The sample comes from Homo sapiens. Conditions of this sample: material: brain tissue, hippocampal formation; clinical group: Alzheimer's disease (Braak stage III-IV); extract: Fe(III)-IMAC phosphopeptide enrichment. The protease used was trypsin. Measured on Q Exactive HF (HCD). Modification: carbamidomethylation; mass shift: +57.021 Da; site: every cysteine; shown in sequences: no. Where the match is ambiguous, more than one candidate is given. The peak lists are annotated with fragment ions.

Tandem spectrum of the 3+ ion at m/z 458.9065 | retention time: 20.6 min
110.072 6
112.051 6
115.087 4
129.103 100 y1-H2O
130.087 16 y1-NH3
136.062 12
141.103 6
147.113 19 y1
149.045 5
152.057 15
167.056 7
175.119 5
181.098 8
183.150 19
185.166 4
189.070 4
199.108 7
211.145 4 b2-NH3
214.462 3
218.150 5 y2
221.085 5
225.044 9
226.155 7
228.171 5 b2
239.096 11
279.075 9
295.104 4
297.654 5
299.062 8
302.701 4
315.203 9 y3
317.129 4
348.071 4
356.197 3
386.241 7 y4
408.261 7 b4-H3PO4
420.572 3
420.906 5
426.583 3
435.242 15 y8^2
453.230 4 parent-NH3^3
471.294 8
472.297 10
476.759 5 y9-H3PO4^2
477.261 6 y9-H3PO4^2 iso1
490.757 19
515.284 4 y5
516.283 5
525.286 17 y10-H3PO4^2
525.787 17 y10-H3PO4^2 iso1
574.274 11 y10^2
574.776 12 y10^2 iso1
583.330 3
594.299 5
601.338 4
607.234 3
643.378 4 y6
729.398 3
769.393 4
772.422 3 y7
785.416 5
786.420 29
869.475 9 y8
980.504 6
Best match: KVPT[Phospho]PEKEAPAK
Estimated confidence: high, 99%
Calculated mass: 1373.6956 Da; Error: +1.5 ppm; Cleavages seen: 9 of 11; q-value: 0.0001; Neutral mass: 1373.698 Da; Stretches of unproven order: K1-V2, P3-T4